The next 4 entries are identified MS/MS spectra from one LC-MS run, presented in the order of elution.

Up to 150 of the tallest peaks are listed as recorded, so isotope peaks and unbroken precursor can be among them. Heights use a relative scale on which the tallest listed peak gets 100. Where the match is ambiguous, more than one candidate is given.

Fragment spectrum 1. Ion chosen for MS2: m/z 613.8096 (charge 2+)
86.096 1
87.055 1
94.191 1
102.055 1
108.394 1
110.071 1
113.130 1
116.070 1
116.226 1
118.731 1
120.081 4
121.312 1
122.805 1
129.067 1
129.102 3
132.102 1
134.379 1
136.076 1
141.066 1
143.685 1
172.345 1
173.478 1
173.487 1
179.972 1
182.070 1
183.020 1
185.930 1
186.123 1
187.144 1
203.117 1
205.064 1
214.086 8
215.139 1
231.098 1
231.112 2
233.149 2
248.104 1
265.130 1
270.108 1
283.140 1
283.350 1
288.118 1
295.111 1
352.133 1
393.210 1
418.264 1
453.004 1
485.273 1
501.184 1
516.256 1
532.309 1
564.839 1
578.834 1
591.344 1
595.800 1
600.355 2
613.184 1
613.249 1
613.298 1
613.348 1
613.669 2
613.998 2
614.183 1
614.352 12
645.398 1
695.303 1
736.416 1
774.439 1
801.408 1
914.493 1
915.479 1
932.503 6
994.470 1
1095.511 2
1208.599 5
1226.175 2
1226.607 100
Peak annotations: 86.096: immonium L/I, 87.055: immonium N, 102.055: immonium E, 120.081: immonium F, 132.102: y1, 215.139: y2-H2O, 231.112: b2-CH4SO, 233.149: y2, 295.111: b2, 352.133: b3, 418.264: y4, 532.309: y5, 695.303: b6, 774.439: y7, 914.493: y9-H2O, 915.479: y9-NH3, 932.503: y9, 994.470: b9, 1095.511: b10, 1226.607: precursor
Potential peptides:
* FM[+15.9949]GTELNGKTL - 90%
Modifications: oxidation on M2
Formula: C53H87N13O18S
Bonds covered: 7 of 10

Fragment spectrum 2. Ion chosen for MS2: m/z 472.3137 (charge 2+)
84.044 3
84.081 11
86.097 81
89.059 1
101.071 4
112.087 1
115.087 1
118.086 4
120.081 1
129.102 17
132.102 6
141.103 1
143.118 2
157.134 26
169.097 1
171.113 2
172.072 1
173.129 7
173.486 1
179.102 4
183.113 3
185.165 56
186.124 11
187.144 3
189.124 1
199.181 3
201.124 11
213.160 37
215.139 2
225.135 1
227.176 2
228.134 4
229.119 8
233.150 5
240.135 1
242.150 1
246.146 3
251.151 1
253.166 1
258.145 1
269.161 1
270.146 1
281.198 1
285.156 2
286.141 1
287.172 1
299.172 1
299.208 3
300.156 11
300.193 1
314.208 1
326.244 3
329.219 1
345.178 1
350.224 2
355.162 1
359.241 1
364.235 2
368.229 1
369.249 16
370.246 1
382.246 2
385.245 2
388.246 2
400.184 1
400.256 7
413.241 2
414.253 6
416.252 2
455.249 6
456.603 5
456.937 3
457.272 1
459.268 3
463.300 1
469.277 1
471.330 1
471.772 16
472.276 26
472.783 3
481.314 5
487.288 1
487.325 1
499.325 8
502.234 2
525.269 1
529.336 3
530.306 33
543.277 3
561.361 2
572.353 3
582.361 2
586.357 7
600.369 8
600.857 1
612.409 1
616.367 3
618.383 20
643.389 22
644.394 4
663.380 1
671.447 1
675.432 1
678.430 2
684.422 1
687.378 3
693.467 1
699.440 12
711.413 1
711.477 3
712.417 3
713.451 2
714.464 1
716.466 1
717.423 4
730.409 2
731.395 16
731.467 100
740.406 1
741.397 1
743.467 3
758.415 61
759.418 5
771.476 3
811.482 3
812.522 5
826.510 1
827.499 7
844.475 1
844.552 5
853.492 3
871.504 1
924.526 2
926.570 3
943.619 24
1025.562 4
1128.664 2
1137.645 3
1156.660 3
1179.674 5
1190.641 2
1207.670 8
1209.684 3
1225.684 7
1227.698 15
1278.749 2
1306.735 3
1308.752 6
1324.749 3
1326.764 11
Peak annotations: 84.081: immonium K-NH3, 86.097: immonium L/I, 132.102: y1, 185.165: a2, 213.160: b2, 215.139: y2-H2O, 233.150: y2, 269.161: int GKT-H2O, 287.172: int GKT, 299.208: int IGK, 314.208: y3-H2O, 326.244: b3, 329.219: int KTV, 400.256: int IGKT, 561.361: y5, 600.369: y6-H2O, 612.409: b6, 618.383: y6, 693.467: b7-H2O, 711.477: b7, 713.451: y7-H2O, 731.467: y7, 812.522: b8, 844.552: y8, 943.619: precursor
Potential peptides:
* VIIGKTVTL - 99%
Modifications: none
Formula: C44H82N10O12
Bonds covered: 7 of 8

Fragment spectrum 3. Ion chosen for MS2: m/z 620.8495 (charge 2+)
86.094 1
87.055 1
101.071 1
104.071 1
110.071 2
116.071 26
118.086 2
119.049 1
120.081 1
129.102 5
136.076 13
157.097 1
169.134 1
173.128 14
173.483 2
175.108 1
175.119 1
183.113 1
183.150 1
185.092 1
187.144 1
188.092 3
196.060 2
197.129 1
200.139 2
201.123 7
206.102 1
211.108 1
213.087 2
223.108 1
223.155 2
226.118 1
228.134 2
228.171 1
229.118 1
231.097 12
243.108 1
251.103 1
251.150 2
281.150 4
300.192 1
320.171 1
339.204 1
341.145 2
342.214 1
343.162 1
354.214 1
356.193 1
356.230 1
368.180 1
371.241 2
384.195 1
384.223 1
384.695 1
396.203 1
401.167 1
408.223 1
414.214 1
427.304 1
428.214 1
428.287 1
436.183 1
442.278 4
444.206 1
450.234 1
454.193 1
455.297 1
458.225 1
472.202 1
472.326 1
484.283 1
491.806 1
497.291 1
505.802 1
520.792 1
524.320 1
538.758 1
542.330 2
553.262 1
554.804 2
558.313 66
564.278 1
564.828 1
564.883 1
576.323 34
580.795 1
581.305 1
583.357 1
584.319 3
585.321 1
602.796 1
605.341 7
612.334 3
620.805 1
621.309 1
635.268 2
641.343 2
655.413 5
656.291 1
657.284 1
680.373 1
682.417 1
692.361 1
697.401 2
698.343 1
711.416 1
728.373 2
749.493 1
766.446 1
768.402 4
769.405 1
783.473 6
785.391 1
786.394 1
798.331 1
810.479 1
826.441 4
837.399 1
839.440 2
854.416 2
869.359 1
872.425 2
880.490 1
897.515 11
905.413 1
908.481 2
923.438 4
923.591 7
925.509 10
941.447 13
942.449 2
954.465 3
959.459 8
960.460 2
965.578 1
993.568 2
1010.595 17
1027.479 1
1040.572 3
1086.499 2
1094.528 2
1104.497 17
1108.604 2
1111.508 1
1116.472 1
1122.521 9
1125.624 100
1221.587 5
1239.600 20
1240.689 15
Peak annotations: 87.055: immonium N, 101.071: immonium Q, 116.071: y1, 173.128: a2, 183.113: b2-H2O, 200.139: int NL-CO, 201.123: b2, 213.087: y2-H2O, 228.134: int NL, 228.171: int VK, 229.118: int LD, 231.097: y2, 243.108: int QN, 300.192: b3, 342.214: int VKN, 343.162: int NLD, 356.193: int NLQ, 356.230: int KNL, 428.287: b4, 455.297: int IVKN, 458.225: y4, 497.291: b9-NH3++, 505.802: b9++, 520.792: y9++, 524.320: b5-H2O, 542.330: b5, 554.804: b10-NH3++, 612.334: precursor-NH3++, 655.413: b6, 766.446: b7-NH3, 783.473: b7, 880.490: b8-NH3, 897.515: b8, 993.568: b9-NH3, 1010.595: b9, 1040.572: y9, 1108.604: b10-NH3, 1125.624: b10, 1240.689: precursor
Potential peptides:
* SIVKNLQNLDP - 99%
Modifications: none
Formula: C54H93N15O18
Bonds covered: 9 of 10
Further peaks fit a co-eluting peptide: HLYGLGSGSSYV (2+), giving 118.086: y1, 251.150: b2, 281.150: y2, 368.180: y3, 414.214: b3, 584.319: b5, 641.343: b6, 656.291: y7, 728.373: b7, 785.391: b8, 872.425: b9, 959.459: b10, 1122.521: b11

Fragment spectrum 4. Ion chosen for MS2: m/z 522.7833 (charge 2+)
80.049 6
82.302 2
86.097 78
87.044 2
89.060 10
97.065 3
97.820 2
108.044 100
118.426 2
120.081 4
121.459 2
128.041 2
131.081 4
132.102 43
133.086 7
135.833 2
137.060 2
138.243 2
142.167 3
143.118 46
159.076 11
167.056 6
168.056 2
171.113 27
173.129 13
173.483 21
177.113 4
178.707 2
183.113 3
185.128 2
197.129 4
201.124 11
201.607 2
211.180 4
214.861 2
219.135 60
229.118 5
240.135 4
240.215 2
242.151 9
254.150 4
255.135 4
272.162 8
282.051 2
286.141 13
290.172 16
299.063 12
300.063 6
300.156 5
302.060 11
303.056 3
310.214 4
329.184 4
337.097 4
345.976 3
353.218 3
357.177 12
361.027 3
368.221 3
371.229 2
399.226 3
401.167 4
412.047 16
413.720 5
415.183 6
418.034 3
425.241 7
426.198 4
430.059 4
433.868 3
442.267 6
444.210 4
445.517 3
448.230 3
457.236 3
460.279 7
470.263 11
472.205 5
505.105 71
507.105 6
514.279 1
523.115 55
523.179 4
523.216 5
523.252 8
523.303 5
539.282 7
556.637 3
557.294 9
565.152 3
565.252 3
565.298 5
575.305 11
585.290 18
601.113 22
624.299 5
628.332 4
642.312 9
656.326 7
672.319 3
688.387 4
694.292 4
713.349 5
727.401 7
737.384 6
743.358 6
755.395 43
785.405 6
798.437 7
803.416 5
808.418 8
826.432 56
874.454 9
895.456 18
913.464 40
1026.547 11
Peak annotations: 86.097: immonium L/I, 131.081: int AS-CO, 132.102: y1, 143.118: a2, 159.076: int AS, 171.113: b2, 185.128: int LA, 201.124: y2-H2O, 219.135: y2, 229.118: int DL, 242.151: b3, 272.162: y3-H2O, 286.141: int LDG, 290.172: y3, 300.156: int LAD, 329.184: a4, 357.177: b4, 399.226: int LDGI, 401.167: int DLDG, 415.183: int ADLD, 442.267: y5-H2O, 460.279: y5, 470.263: b5, 557.294: y6-H2O, 575.305: y6, 585.290: b6, 624.299: b7-H2O, 642.312: b7, 688.387: y7, 727.401: a8, 737.384: b8-H2O, 755.395: b8, 785.405: y8-H2O, 798.437: a9, 803.416: y8, 808.418: b9-H2O, 826.432: b9, 874.454: y9, 895.456: b10-H2O, 913.464: b10
Potential peptides:
* GLADLDGIASL - 99%
Modifications: none
Formula: C45H77N11O17
Bonds covered: 9 of 10

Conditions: Biological source: Homo sapiens. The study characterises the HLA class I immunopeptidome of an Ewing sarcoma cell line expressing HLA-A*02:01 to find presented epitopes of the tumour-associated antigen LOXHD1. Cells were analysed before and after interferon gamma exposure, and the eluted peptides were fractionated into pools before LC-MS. Conditions of this sample: run type: fraction series; strain: SK-N-MC expressing HLA-A*02:01; material: cells; health: Ewing sarcoma; treatment: untreated; extract: HLA class I peptides (bb7.2 immunoprecipitation); fraction: 1. The peptides went into the measurement without being digested by a protease. The instrument in this experiment was Orbitrap Fusion.